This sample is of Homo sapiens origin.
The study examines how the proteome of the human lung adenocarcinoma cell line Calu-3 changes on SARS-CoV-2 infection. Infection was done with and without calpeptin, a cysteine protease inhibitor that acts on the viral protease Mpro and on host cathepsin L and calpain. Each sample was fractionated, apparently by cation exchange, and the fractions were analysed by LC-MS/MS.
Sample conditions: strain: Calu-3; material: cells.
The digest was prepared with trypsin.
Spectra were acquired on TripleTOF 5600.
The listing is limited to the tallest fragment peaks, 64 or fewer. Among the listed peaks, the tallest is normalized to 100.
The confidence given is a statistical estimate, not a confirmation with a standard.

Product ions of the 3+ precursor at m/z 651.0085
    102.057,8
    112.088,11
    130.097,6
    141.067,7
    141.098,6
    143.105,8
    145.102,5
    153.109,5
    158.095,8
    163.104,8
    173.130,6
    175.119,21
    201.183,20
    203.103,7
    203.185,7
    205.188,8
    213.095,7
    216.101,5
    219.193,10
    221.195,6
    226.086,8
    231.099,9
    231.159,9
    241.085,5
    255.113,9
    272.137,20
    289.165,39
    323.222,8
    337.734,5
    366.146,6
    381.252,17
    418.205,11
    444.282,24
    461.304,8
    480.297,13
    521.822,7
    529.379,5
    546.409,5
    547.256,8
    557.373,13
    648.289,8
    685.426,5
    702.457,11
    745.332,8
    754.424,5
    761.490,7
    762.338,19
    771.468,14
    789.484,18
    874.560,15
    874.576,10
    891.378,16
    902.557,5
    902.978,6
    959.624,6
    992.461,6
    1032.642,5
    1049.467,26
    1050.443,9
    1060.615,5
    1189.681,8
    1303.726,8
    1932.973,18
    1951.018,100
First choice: [+304.2054]-RLQSIGTENTEENR
Reliability: almost certain
PTMs: an iTRAQ 8-plex tag on the N-terminus
Formula: C72[13C]7H135N26[15N]O30
Calculated monoisotopic mass: 1950.0073 Da
Bond coverage: 12 of 13
Fragment ions:
    102.057,8 = none
    112.088,11 = immonium R-NH3
    130.097,6 = none
    141.067,7 = none
    141.098,6 = none
    143.105,8 = none
    145.102,5 = none
    153.109,5 = none
    158.095,8 = y1-NH3
    163.104,8 = none
    173.130,6 = none
    175.119,21 = y1
    201.183,20 = none
    203.103,7 = none
    203.185,7 = none
    205.188,8 = none
    213.095,7 = none
    216.101,5 = none
    219.193,10 = none
    221.195,6 = none
    226.086,8 = none
    231.099,9 = none
    231.159,9 = b1(2+)
    241.085,5 = none
    255.113,9 = none
    272.137,20 = y2-NH3
    289.165,39 = y2
    323.222,8 = none
    337.734,5 = none
    366.146,6 = none
    381.252,17 = none
    418.205,11 = y3
    444.282,24 = none
    461.304,8 = none
    480.297,13 = b6(2+)
    521.822,7 = b7-H2O(2+)
    529.379,5 = none
    546.409,5 = a2
    547.256,8 = y4
    557.373,13 = b2-NH3
    648.289,8 = y5
    685.426,5 = b3-NH3
    702.457,11 = b3
    745.332,8 = none
    754.424,5 = none
    761.490,7 = a4
    762.338,19 = y6
    771.468,14 = b4-H2O
    789.484,18 = b4
    874.560,15 = none
    874.576,10 = a5
    891.378,16 = y7
    902.557,5 = b5
    902.978,6 = none
    959.624,6 = none
    992.461,6 = none
    1032.642,5 = none
    1049.467,26 = y9
    1050.443,9 = none
    1060.615,5 = none
    1189.681,8 = b8
    1303.726,8 = b9
    1932.973,18 = none
    1951.018,100 = parent